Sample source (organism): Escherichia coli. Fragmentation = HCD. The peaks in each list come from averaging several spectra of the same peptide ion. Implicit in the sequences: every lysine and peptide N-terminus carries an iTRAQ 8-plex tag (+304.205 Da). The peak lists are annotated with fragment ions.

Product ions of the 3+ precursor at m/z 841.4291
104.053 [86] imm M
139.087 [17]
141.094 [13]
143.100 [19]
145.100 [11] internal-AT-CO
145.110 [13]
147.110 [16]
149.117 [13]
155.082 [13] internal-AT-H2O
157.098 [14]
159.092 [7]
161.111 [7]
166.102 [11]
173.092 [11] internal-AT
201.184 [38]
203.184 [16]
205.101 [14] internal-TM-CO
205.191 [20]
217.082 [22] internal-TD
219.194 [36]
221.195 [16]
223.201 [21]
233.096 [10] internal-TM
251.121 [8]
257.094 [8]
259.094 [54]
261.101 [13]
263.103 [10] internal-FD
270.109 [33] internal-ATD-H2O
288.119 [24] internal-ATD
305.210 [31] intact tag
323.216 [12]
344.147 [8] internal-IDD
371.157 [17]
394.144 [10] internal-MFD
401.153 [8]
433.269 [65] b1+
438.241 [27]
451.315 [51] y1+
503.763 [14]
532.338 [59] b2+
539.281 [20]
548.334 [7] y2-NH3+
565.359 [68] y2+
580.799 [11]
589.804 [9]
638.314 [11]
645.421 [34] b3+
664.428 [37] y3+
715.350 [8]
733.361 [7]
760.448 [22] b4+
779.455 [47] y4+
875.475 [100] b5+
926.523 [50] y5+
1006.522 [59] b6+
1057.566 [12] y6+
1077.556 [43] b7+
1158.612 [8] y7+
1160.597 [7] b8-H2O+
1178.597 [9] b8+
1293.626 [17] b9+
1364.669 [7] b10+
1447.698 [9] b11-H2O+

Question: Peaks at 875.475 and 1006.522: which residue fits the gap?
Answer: The spacing of 131.047 matches methionine (M), whose residue mass is 131.040.

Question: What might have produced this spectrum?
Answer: QVIDDMATDATMFDVNK
Estimated confidence: 99%
Lower-ranked matches: none

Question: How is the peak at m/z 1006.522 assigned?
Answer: You are looking at b6+ at m/z 1006.522, which corresponds to the first 6 residues (QVIDDM), charge 1+.

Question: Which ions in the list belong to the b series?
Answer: b1, b2, b3, b4, b5, b6, b7, b8, b9 and b10.

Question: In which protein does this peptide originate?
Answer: Uncharacterized lipoprotein YdcL (ydcL, P64451), residues 205 to 221.

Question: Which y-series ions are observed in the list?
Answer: y1, y2, y3, y4, y5, y6 and y7.